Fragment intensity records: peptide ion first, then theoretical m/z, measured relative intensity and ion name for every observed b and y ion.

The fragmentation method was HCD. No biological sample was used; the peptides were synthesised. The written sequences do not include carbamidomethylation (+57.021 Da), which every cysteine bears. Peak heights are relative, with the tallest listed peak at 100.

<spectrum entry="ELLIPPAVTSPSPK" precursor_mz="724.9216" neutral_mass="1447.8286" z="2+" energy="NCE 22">
<masses>243.134 356.218 469.302 490.774 547.316 883.488 980.541 1093.625 1206.709</masses>
<heights>7 37 28 39 4 2 100 5 2</heights>
<label>"b2" "b3" "b4" "y10++" "y11++" "y9" "y10" "y11" "y12"</label>
</spectrum>

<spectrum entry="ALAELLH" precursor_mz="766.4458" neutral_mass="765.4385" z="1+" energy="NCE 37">
<masses>156.077 185.128 256.166 269.161 382.245 385.208 498.292 511.287</masses>
<heights>100 50 41 38 9 51 8 2</heights>
<label>"y1" "b2" "b3" "y2" "y3" "b4" "b5" "y4"</label>
</spectrum>

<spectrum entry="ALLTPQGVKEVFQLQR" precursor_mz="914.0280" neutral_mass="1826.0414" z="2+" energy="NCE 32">
<masses>175.119 185.128 298.213 303.178 399.260 416.262 544.320 602.346 666.375 691.389 706.401 714.902 765.425 790.457 821.967 919.500 1047.595 1146.663 1203.684 1331.743 1411.794 1428.796 1529.844</masses>
<heights>12 36 26 4 16 4 4 4 6 14 6 100 26 12 10 18 28 8 26 8 6 82 8</heights>
<label>"y1" "b2" "b3" "y2" "b4" "y3" "y4" "y10++" "y11++" "y5" "b13++" "y12++" "y13++" "y6" "y14++" "y7" "y8" "y9" "y10" "y11" "b13" "y12" "y13"</label>
</spectrum>

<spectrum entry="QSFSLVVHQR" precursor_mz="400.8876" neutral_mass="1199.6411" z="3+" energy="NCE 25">
<masses>175.119 216.098 220.622 270.156 303.178 319.690 376.232 419.748 440.236 493.283 536.799 539.305 638.373 751.457 838.489</masses>
<heights>7 4 25 26 19 40 37 100 74 30 12 75 31 6 6</heights>
<label>"y1" "b2" "y3++" "y4++" "y2" "y5++" "y6++" "y7++" "y3" "y8++" "y9++" "y4" "y5" "y6" "y7"</label>
</spectrum>

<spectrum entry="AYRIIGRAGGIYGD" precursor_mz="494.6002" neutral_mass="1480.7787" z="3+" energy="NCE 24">
<masses>134.045 191.066 354.130 508.293 564.835 646.367 674.878</masses>
<heights>29 36 9 5 75 100 60</heights>
<label>"y1" "y2" "y3" "b10++" "b11++" "b12++" "b13++"</label>
</spectrum>

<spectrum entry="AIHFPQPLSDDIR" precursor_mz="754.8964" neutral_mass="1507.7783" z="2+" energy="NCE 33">
<masses>175.119 288.203 322.187 403.230 469.256 520.772 594.306 605.289 662.836 694.367 815.426 943.484 1040.537 1187.605 1221.590 1324.664</masses>
<heights>6 41 87 7 17 1 3 2 6 2 15 2 100 21 3 2</heights>
<label>"y1" "y2" "b3" "y3" "b4" "y9++" "y10++" "y5" "y11++" "b6" "y7" "y8" "y9" "y10" "b11" "y11"</label>
</spectrum>

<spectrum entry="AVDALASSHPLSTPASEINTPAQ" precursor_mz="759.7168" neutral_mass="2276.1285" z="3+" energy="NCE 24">
<masses>147.076 171.113 218.114 286.140 315.166 357.177 416.214 470.261 530.257 541.298 628.330 643.341 709.867 715.362 753.383 817.905 852.421 874.447 931.468 960.987 981.992 1027.505 1062.558 1149.590 1250.638 1418.727 1634.802 1747.886</masses>
<heights>67 10 10 11 100 16 13 11 5 6 2 3 4 20 12 4 4 4 2 1 22 5 5 3 12 3 3 2</heights>
<label>"y1" "b2" "y2" "b3" "y3" "b4" "y4" "b5" "y5" "b6" "b7" "y6" "b15++" "b8" "b16++" "b17++" "b9" "b18++" "b19++" "y19++" "b20++" "y10" "b11" "b12" "b13" "b15" "b17" "b18"</label>
</spectrum>

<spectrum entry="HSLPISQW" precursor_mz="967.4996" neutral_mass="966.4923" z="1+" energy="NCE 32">
<masses>225.098 338.182 420.188 548.319 630.325 743.409 763.410</masses>
<heights>47 44 14 24 100 14 22</heights>
<label>"b2" "b3" "y3" "b5" "y5" "y6" "b7"</label>
</spectrum>

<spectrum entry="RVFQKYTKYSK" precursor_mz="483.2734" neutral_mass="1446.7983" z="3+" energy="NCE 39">
<masses>147.113 199.108 202.126 234.145 256.177 313.679 395.211 397.208 403.245 411.735 525.303 526.306 531.304 607.838 626.351 651.354 659.399 789.414 822.462 917.509 923.510 1051.605</masses>
<heights>30 8 4 42 42 1 6 67 100 16 24 12 83 3 39 2 49 22 5 4 5 2</heights>
<label>"y1" "y3++" "b3++" "y2" "b2" "y5++" "y6++" "y3" "b3" "b6++" "y4" "b8++" "b4" "b9++" "y5" "b10++" "b5" "y6" "b6" "y7" "b7" "b8"</label>
</spectrum>

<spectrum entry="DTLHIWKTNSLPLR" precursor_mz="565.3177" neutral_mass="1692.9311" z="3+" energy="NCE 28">
<masses>175.119 217.082 385.256 464.782 467.225 498.269 498.340 555.291 557.822 580.309 585.372 614.364 682.893 699.415 739.436 766.388 800.462</masses>
<heights>17 17 100 25 50 17 17 8 58 42 50 58 58 33 17 17 25</heights>
<label>"y1" "b2" "y3" "y8++" "b4" "b8++" "y4" "b9++" "y9++" "b5" "y5" "y10++" "y11++" "y6" "y12++" "b6" "y7"</label>
</spectrum>

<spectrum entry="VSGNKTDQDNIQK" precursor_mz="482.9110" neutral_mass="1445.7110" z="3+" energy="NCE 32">
<masses>147.113 187.108 275.171 388.255 502.298 545.280 602.302 617.325 630.813 674.329 745.384 860.411 945.427 961.458 1059.470 1089.553</masses>
<heights>14 13 14 4 12 13 7 9 27 100 8 14 2 34 1 3</heights>
<label>"y1" "b2" "y2" "y3" "y4" "y9++" "y10++" "y5" "y11++" "y12++" "y6" "y7" "b9" "y8" "b10" "y9"</label>
</spectrum>